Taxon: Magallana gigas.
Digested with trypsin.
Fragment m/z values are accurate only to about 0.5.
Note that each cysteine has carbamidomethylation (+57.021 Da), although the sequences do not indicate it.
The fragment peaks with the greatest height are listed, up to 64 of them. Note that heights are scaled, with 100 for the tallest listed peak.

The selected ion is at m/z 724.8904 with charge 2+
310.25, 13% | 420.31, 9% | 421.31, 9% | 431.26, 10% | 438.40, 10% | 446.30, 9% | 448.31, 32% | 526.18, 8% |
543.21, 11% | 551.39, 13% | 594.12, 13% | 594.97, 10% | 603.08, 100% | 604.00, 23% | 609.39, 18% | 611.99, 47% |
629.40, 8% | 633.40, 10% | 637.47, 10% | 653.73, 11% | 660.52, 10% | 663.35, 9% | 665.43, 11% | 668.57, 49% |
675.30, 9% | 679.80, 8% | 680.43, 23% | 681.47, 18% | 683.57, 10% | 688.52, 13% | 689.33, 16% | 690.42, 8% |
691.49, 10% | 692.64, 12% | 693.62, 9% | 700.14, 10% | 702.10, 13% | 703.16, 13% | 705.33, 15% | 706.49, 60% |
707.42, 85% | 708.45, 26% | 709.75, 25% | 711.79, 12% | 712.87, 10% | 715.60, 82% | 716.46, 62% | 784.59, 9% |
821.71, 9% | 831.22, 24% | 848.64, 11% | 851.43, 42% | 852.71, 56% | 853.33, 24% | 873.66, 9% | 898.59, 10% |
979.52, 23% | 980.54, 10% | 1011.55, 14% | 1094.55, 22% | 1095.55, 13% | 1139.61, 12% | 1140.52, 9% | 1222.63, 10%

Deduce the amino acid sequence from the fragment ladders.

The precursor at m/z 724.8904 with charge 2+ has a neutral mass of 1447.766 Da.

y ladder, starting at 19.018 for water plus a proton, read from the C-terminus:
y2 310.25: +291.23 = perhaps C(+57.02) + M, or K/Q + Y (order unknown)
y3 438.40: +128.15 = K/Q
y4 551.39: +112.99 = L/I
y5 665.43: +114.04 = N
y ion 851.43: +186.00 = perhaps W, or A + D, or E + G, or S + V (order unknown)
y ion 979.52: +128.09 = K/Q
y ion 1094.55: +115.03 = D
y ion 1222.63: +128.08 = K/Q
What remains between the final y ion and the whole peptide (MH+)? 226.14 = perhaps E + P, or L/I + L/I (order unknown)

b ladder from the N-terminus, baseline proton = 1.007:
b ion 784.59: +783.58 = an unresolved gap
b ion 898.59: +114.00 = N
b ion 1011.55: +112.96 = L/I
b ion 1139.61: +128.06 = K/Q
From the last b ion to the whole peptide (MH+, less water): 291.15 = perhaps C(+57.02) + M, or K/Q + Y (order unknown)

Result: <226.14>(K/Q)D(K/Q)<186.00>NL(K/Q)<291.23>, incomplete where a mass is shown. Read L as L or I.

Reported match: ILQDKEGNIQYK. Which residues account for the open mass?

226.14 = IL (calculated 226.168)
186.00 = EG (calculated 186.064)
291.23 = YK (calculated 291.158)
Peptide mass: 1447.767 Da (calculated).

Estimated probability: 99%
Interpreted peaks: 310.25 [y2]; 420.31 [y3-H2O]; 421.31 [y3-NH3]; 438.40 [y3]; 551.39 [y4]; 611.99 [y10 2+]; 665.43 [y5]; 668.57 [y11 2+]; 705.33 [y6-NH3]; 715.60 [p-H2O 2+]; 784.59 [b7]; 851.43 [y7]; 898.59 [b8]; 979.52 [y8]; 980.54 [y8 isotope]; 1011.55 [b9]; 1094.55 [y9]; 1095.55 [y9 isotope]; 1139.61 [b10]; 1140.52 [b10 isotope]; 1222.63 [y10]